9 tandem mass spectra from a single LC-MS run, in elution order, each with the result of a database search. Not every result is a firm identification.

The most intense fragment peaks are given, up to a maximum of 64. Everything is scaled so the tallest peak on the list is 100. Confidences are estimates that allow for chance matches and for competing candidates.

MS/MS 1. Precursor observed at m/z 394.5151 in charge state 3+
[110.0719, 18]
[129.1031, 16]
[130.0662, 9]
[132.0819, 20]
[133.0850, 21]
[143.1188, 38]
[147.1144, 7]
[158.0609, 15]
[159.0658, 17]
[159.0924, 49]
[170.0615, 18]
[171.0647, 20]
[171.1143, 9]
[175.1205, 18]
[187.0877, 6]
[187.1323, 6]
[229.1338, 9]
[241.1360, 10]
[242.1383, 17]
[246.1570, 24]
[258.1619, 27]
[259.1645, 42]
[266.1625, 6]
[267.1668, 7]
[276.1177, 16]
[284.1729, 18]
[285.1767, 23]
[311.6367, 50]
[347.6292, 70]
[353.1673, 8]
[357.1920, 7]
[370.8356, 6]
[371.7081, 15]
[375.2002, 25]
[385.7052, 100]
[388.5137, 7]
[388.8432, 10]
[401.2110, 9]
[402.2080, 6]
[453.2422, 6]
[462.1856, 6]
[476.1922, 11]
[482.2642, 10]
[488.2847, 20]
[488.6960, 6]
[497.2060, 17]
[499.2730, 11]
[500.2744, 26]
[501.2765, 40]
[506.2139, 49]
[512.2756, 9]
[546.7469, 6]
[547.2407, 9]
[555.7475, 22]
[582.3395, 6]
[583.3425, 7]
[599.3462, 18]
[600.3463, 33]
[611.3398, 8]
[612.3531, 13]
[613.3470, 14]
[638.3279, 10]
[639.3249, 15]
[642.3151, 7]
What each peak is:
175.1205,y1 +R
246.1570,y2 +A
375.2002,y3 +E
488.2847,y4 +I
506.2139,y9^2
555.7475,y10^2 +V
370.8356,y10^3
171.1143,b2 +AV
229.1338,y2-NH3
357.1920,y3-H2O
462.1856,y8-NH3^2
497.2060,y9-H2O^2
546.7469,y10-H2O^2
547.2407,y10-NH3^2
143.1188,a2
388.5137,parent-H2O^3
Call: AVANGQDIEAR plus a calcium ion in place of two protons (+37.947 Da), site not determined (0.90)

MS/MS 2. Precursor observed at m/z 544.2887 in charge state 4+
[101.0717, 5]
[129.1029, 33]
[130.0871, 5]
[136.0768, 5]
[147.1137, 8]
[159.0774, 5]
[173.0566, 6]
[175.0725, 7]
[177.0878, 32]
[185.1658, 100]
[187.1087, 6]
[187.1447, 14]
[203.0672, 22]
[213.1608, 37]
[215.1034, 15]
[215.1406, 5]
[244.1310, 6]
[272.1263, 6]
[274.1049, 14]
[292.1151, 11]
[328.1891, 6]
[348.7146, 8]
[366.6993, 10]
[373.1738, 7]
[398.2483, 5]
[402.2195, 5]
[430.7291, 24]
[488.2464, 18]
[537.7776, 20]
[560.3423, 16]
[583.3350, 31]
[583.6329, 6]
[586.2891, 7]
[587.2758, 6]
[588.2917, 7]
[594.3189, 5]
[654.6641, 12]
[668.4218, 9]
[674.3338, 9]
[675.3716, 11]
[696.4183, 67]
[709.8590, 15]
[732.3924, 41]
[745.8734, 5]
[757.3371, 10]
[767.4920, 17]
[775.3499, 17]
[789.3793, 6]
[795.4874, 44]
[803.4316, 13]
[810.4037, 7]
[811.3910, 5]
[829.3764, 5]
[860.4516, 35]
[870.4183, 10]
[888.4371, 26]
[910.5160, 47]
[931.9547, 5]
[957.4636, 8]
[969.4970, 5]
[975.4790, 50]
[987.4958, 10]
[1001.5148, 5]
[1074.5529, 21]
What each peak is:
147.1137,y1 +K
560.3423,y5
675.3716,y6 +D
732.3924,y7 +G
366.6993,y7^2
803.4316,y8 +A
402.2195,y8^2
860.4516,y9 +G
430.7291,y9^2
975.4790,y10 +D
488.2464,y10^2
1074.5529,y11 +V
537.7776,y11^2
594.3189,y12^2 +I
745.8734,y15^2 +N(deam)ST
931.9547,y18^2 +DKE
654.6641,y19^3 +V
213.1608,b2 +VI
987.4958,b9
129.1029,y1-H2O
130.0871,y1-NH3
957.4636,y10-H2O
969.4970,b9-H2O
185.1658,a2
173.0566,internal DG
175.0725,internal N(deam)S-CO
187.1087,internal VD-CO
187.1447,internal TI-CO
203.0672,internal N(deam)S
215.1034,internal VD
215.1406,internal TI
244.1310,internal DK
272.1263,internal VDG
328.1891,internal IVD
373.1738,internal DKE
Call: VIVDKEN(deam)STIVDGAGDGDKIK (0.95)
Formula: C92H156N24O36; Calculated mass: 2173.1114 Da

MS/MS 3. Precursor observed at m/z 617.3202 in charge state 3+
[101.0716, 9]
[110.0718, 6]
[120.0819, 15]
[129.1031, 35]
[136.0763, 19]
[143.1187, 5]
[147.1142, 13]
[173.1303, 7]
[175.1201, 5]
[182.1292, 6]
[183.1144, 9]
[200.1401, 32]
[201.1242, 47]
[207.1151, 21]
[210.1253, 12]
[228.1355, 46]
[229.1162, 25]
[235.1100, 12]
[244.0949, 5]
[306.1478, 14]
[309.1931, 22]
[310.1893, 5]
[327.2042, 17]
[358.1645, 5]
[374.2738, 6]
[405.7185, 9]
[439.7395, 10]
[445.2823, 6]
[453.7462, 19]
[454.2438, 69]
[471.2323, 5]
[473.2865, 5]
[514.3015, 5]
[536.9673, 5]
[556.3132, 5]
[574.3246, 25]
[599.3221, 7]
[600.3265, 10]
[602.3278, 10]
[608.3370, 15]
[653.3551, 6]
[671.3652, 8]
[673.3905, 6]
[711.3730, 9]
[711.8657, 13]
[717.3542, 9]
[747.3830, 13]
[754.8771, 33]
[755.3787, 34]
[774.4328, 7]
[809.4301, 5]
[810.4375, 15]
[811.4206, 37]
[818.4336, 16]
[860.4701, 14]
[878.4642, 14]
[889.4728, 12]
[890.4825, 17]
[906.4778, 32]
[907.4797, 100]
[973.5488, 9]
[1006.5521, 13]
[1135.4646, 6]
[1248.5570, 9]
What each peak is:
147.1142,y1 +K
445.2823,y4 +ANL
574.3246,y5 +E
673.3905,y6 +V
889.4728,y8 +DT
235.1100,b2 +AY
306.1478,b3 +A
129.1031,y1-H2O
556.3132,y5-H2O
207.1151,a2
101.0716,imm Q
136.0763,imm Y
890.4825,y8 M+1
Call: AYALQDQGLDTVEANLK with an M+1 precursor (0.90)
Formula: C80H129N21O29; Calculated mass: 1847.9265 Da

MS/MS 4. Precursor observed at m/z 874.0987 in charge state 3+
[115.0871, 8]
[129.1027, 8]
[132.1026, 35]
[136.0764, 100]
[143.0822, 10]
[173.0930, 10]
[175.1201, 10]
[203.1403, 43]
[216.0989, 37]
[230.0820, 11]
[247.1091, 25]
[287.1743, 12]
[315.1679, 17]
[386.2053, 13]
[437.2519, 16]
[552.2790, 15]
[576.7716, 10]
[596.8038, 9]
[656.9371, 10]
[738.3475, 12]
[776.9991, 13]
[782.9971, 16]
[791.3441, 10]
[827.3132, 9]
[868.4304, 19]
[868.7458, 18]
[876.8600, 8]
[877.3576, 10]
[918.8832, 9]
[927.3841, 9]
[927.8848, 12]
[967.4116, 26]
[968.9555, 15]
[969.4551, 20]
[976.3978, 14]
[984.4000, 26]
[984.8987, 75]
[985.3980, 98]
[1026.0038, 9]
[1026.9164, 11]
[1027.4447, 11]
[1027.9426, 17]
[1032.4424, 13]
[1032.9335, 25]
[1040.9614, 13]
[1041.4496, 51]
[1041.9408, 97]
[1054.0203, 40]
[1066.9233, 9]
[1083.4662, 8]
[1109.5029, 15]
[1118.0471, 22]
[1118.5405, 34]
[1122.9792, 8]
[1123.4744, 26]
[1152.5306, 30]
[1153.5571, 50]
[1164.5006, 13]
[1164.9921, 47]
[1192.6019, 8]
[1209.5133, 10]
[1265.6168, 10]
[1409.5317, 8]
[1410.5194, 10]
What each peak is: none made
Call: unidentified

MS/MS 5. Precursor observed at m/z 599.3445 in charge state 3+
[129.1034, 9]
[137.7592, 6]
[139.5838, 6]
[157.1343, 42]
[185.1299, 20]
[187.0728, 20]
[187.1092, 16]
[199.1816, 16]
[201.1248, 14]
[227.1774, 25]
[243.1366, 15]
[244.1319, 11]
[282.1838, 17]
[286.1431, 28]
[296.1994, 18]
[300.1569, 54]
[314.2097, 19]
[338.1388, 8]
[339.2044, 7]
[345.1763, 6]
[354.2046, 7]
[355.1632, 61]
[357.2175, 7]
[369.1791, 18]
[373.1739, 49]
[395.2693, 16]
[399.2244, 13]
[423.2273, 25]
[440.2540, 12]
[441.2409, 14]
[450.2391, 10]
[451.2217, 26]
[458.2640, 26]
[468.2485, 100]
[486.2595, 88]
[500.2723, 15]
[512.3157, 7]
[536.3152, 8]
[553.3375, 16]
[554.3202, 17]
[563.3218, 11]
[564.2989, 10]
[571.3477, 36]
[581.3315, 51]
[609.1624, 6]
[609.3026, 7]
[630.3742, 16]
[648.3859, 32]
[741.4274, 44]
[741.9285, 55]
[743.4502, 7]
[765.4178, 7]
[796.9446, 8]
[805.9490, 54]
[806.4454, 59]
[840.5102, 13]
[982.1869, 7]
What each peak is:
630.3742,y5
743.4502,y6 +L
840.5102,y7 +P
648.3859,y11^2
741.4274,y12^2 +W
805.9490,y13^2 +E
185.1299,b2 +AL
796.9446,y13-H2O^2
157.1343,a2
741.9285,y12^2 M+1
806.4454,y13^2 M+1
Call: ALEWGERIPLGVLWR with an M+1 precursor (0.90)
Formula: C85H131N23O20; Calculated mass: 1793.9941 Da

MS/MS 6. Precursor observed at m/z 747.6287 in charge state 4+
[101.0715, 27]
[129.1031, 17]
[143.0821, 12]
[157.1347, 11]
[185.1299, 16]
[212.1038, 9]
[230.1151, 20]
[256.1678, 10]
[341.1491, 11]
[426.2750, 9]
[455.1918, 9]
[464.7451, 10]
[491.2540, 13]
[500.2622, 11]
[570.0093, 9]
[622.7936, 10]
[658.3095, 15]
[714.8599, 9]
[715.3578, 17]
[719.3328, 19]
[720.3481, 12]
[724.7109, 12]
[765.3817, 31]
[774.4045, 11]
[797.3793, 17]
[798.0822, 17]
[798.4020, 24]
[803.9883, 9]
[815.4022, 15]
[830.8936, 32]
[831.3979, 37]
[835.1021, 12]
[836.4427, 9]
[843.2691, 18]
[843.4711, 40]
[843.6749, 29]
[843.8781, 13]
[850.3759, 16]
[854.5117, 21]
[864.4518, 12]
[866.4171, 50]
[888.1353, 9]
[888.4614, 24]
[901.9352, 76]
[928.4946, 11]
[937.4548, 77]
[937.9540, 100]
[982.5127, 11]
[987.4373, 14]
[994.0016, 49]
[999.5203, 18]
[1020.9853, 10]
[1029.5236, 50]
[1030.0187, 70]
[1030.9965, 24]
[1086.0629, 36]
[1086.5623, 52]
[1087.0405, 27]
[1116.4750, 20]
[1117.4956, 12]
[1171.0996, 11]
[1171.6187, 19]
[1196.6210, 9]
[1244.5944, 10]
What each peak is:
719.3328,y6
850.3759,y7 +M
987.4373,y8 +H
1116.4750,y9 +E
1244.5944,y10 +K
622.7936,y10^2
658.3095,y11^2 +A
714.8599,y12^2 +L
765.3817,y13^2 +T
830.8936,y14^2 +M
866.4171,y15^2 +A
901.9352,y16^2 +A
937.4548,y17^2 +A
994.0016,y18^2 +L
1029.5236,y19^2 +A
1086.0629,y20^2 +I
1171.0996,y22^2 +GI
230.1151,b3 +AGT
815.4022,b9
928.4946,b10 +I
999.5203,b11 +A
1020.9853,y19-NH3^2
212.1038,b3-H2O
341.1491,b4-H2O
455.1918,b5-H2O
797.3793,b9-H2O
101.0715,a2
143.0821,internal AA
157.1347,internal IA-CO
185.1299,internal IA
256.1678,internal ALA
715.3578,y12^2 M+1
831.3979,y14^2 M+1
937.9540,y17^2 M+1
1030.0187,y19^2 M+1
1086.5623,y20^2 M+1
Call: AGTENTAGIIALAAAMTLAKEHMAEENTR with an M+2 precursor (0.99)
Formula: C124H209N37O44S2; Calculated mass: 2984.4696 Da

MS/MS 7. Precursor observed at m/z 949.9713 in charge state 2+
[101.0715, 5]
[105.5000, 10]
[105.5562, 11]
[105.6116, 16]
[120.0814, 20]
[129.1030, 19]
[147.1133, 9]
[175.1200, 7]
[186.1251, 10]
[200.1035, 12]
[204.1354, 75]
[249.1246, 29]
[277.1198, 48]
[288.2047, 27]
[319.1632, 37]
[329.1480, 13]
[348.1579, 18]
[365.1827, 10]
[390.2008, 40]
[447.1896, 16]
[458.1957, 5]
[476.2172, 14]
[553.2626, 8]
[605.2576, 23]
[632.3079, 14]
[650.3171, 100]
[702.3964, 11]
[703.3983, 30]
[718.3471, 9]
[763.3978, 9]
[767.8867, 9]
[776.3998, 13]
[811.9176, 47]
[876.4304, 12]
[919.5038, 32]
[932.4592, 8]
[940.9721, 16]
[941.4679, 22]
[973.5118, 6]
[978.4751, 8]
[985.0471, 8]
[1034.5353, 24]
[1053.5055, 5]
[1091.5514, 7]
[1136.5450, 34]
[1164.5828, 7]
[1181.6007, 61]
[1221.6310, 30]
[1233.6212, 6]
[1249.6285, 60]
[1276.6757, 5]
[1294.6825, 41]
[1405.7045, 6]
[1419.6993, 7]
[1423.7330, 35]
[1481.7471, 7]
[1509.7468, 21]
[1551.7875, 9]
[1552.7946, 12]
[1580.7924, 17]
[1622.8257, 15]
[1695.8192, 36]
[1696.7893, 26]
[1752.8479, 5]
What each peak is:
147.1133,y1 +K
204.1354,y2 +G
319.1632,y3 +D
390.2008,y4 +A
553.2626,y5 +Y
650.3171,y6 +P
763.3978,y7 +I
919.5038,y8 +R
1034.5353,y9 +D
1181.6007,y10 +F
1294.6825,y11 +I
1423.7330,y12 +E
1551.7875,y13 +Q
776.3998,y13^2
1622.8257,y14 +A
811.9176,y14^2
876.4304,y15^2 +E
277.1198,b2 +FE
348.1579,b3 +A
476.2172,b4 +Q
605.2576,b5 +E
718.3471,b6 +I
1136.5450,b9 +FDR
1249.6285,b10 +I
1509.7468,b12 +PY
1580.7924,b13 +A
1695.8192,b14 +D
1752.8479,b15 +G
129.1030,y1-H2O
186.1251,y2-H2O
632.3079,y6-H2O
1164.5828,y10-NH3
1276.6757,y11-H2O
1405.7045,y12-H2O
767.8867,y13-NH3^2
249.1246,a2
1221.6310,a10
1481.7471,a12
1552.7946,a13
940.9721,parent-H2O^2
941.4679,parent-NH3^2
200.1035,internal AQ
329.1480,internal EAQ
447.1896,internal PYAD
101.0715,imm Q
120.0814,imm F
Call: FEAQEIFDRIPYADGK (0.99)
Formula: C87H127N21O27; Calculated mass: 1897.9210 Da; Peptide ends: one end was not made by the enzyme

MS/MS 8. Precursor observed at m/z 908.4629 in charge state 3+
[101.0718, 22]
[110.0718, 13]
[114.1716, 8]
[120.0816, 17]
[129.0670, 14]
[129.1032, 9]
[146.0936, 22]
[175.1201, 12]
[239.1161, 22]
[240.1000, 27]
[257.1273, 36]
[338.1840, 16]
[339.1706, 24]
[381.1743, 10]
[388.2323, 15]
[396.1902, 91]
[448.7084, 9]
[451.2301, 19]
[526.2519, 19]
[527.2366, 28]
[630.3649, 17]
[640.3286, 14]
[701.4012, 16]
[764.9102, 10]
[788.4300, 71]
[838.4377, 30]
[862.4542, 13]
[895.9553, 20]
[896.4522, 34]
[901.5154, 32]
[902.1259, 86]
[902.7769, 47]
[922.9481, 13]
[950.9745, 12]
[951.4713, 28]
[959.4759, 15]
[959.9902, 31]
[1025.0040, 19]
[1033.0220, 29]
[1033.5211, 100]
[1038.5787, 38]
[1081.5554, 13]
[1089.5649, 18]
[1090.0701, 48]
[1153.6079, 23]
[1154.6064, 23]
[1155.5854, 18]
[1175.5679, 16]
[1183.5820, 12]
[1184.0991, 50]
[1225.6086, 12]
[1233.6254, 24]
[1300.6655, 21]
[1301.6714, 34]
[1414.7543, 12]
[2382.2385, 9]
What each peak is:
175.1201,y1 +R
388.2323,y3 +NV
630.3649,y5 +LE
701.4012,y6 +A
788.4300,y7 +S
901.5154,y8 +L
1038.5787,y9 +H
1153.6079,y10 +D
1300.6655,y11 +F
764.9102,y13^2 +N(deam)L
838.4377,y14^2 +F
895.9553,y15^2 +D
959.9902,y16^2 +Q
1033.5211,y17^2 +F
1090.0701,y18^2 +I
1155.5854,y19^2 +M
1184.0991,y20^2 +G
1233.6254,y21^2 +V
257.1273,b2 +QQ
950.9745,y16-H2O^2
951.4713,y16-NH3^2
1025.0040,y17-NH3^2
1081.5554,y18-NH3^2
1175.5679,y20-NH3^2
239.1161,b2-H2O
240.1000,b2-NH3
338.1840,b3-H2O
339.1706,b3-NH3
396.1902,b4-NH3
526.2519,b5-H2O
527.2366,b5-NH3
640.3286,b6-NH3
101.0718,a1
902.1259,parent-H2O^3
110.0718,imm H
120.0816,imm F
896.4522,y15^2 M+1
1154.6064,y10 M+1
1301.6714,y11 M+1
Call: QQVGMIFQDFN(deam)LFDHLSALENVR with an M+1 precursor (0.85); else QQVGMIFQDFNLFDHLSALENVR with an M+2 precursor (0.05)
The extra dalton could be deamidation or an isotope peak.
Formula: C122H184N32O37S; Calculated mass: 2721.3221 Da

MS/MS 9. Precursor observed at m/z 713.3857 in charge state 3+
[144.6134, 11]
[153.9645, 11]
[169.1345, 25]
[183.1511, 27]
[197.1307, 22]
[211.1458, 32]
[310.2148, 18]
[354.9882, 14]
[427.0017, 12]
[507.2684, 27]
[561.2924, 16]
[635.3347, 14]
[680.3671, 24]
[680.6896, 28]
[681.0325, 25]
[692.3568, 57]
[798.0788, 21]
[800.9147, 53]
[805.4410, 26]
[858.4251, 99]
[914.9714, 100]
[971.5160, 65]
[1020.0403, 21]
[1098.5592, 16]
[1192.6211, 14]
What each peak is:
507.2684,y5
635.3347,y6 +Q
692.3568,y7 +G
805.4410,y8 +L
800.9147,y15^2
858.4251,y16^2 +D
914.9714,y17^2 +L
971.5160,y18^2 +L
1020.0403,y19^2 +P
680.3671,y19^3
197.1307,b2 +VP
310.2148,b3 +L
169.1345,a2
183.1511,internal PL-CO
211.1458,internal PL
Call: VPLLDGTLPYEILGQFGAGR + a sodium ion in place of a proton (+21.982 Da) (site open) (0.40)

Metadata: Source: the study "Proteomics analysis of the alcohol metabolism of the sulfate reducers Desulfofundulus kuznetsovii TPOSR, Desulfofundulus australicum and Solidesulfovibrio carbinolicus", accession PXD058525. Peptides were produced with trypsin as the protease. Fragmentation was carried out by HCD, with Orbitrap Exploris 480 as the instrument.